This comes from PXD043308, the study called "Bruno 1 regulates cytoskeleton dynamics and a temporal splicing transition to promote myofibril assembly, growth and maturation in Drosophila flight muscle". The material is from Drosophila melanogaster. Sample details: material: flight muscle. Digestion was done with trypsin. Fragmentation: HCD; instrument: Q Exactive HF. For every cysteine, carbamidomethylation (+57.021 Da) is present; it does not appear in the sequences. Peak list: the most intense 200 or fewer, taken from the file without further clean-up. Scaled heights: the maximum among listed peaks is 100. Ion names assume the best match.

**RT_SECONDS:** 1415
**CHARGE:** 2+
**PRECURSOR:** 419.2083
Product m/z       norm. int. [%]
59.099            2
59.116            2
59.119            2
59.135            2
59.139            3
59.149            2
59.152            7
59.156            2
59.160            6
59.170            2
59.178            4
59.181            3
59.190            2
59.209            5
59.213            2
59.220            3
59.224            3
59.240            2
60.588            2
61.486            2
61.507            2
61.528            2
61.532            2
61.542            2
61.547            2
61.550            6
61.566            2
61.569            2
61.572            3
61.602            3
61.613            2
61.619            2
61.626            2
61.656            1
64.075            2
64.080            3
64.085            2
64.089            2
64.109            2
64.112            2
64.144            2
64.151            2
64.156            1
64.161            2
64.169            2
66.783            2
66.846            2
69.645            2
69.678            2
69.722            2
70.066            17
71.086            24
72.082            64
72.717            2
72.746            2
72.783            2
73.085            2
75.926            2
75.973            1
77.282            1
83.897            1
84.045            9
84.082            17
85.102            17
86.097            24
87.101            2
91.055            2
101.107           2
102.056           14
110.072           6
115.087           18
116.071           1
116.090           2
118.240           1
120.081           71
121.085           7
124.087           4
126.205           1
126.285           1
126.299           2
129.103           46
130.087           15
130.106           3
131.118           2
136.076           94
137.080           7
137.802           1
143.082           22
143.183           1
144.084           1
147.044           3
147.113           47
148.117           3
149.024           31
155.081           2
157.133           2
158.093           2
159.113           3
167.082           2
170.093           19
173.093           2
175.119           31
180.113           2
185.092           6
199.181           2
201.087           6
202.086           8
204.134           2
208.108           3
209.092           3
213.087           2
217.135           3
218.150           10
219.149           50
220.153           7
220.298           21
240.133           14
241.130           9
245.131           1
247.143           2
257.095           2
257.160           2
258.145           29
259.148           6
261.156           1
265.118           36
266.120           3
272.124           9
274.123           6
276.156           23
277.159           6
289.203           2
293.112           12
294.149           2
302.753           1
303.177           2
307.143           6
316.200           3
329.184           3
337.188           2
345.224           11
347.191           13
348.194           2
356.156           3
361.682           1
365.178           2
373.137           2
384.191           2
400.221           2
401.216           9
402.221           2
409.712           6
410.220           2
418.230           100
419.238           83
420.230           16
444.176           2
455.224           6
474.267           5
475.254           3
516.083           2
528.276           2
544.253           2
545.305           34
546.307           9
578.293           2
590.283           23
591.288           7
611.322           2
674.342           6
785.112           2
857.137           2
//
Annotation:
- imm(V), 72.08
- imm(E-H2O), 84.05
- imm(E), 102.06
- imm(Y), 136.08
- imm(Y) 13C, 137.08
- y1-NH3+, 158.09
- y1+, 175.12
- y2-NH3+, 257.16
- a2+, 265.12
- a2+ 13C, 266.12
- internal-AEA, 272.12
- b2+, 293.11
- y3+, 345.22
- y4+, 474.27
- y5-NH3+, 528.28
- y5+, 545.31
- y5+ 13C, 546.31
- y6+, 674.34
Peptide: YEAEAVR [high]
Mods: none; Chemical formula: C36H56N10O13; Monoisotopic mass: 836.4028 Da; Explained intensity: 24%; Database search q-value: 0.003